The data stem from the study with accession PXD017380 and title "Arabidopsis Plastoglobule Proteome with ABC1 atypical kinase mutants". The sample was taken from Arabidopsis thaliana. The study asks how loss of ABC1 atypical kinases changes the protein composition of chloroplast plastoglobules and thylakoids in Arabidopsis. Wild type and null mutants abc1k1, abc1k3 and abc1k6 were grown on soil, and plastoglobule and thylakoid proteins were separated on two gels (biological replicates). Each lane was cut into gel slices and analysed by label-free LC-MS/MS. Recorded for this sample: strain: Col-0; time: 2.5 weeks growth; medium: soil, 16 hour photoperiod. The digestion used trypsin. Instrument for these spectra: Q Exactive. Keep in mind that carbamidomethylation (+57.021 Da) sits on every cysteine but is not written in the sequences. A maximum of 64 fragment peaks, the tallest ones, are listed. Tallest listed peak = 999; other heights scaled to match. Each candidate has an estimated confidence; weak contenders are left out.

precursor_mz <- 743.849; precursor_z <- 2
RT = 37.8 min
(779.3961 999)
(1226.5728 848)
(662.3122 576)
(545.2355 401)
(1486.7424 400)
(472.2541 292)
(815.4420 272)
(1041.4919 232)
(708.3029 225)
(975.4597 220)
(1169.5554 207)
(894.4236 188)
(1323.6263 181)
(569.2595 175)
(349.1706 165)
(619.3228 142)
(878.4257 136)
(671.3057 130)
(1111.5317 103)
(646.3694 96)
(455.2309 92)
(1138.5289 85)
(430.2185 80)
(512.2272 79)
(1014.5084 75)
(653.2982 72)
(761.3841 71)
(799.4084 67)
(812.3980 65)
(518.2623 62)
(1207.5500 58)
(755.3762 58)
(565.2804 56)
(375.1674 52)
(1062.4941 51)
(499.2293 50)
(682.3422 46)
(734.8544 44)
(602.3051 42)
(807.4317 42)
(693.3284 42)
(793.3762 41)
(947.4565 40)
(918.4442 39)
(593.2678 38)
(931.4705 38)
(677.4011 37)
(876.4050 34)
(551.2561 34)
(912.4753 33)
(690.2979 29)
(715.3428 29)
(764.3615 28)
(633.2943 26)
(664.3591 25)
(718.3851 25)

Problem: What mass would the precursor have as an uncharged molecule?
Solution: 1485.683 Da. Working: subtract the proton mass 1.00728 from the m/z, then multiply by 2.

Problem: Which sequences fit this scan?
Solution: YPGGAFDPLGYSKD
Chance of being right: 0.99
Competing matches: none

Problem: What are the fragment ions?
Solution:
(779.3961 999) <y7>
(1226.5728 848) <y12>
(662.3122 576) <y13++>
(545.2355 401) <int PGGAFD>
(1486.7424 400) <?>
(472.2541 292) <?>
(815.4420 272) <?>
(1041.4919 232) <y9>
(708.3029 225) <b7>
(975.4597 220) <b10>
(1169.5554 207) <y11>
(894.4236 188) <y8>
(1323.6263 181) <y13>
(569.2595 175) <y5>
(349.1706 165) <y3>
(619.3228 142) <?>
(878.4257 136) <?>
(671.3057 130) <?>
(1111.5317 103) <?>
(646.3694 96) <?>
(455.2309 92) <?>
(1138.5289 85) <b11>
(430.2185 80) <?>
(512.2272 79) <?>
(1014.5084 75) <?>
(653.2982 72) <?>
(761.3841 71) <y7-H2O>
(799.4084 67) <?>
(812.3980 65) <?>
(518.2623 62) <int PLGYS>
(1207.5500 58) <b12-H2O>
(755.3762 58) <?>
(565.2804 56) <a6>
(375.1674 52) <b4>
(1062.4941 51) <?>
(499.2293 50) <?>
(682.3422 46) <y6>
(734.8544 44) <?>
(602.3051 42) <?>
(807.4317 42) <?>
(693.3284 42) <?>
(793.3762 41) <?>
(947.4565 40) <?>
(918.4442 39) <b9>
(593.2678 38) <b6>
(931.4705 38) <?>
(677.4011 37) <?>
(876.4050 34) <y8-H2O>
(551.2561 34) <?>
(912.4753 33) <?>
(690.2979 29) <b7-H2O>
(715.3428 29) <?>
(764.3615 28) <?>
(633.2943 26) <?>
(664.3591 25) <?>
(718.3851 25) <?>

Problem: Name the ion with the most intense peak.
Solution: You are looking at y7 at m/z 779.3961, which corresponds to the last 7 residues (PLGYSKD), charge 1+.

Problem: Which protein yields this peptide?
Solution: Chlorophyll a-b binding protein 6, chloroplastic (LHCA1, Q01667), residues 167 to 180.

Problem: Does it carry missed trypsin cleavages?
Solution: 1, located after K13.

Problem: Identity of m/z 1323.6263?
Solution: Ion: y13. m/z: 1323.6263. Corresponds to the last 13 residues (PGGAFDPLGYSKD), charge 1+.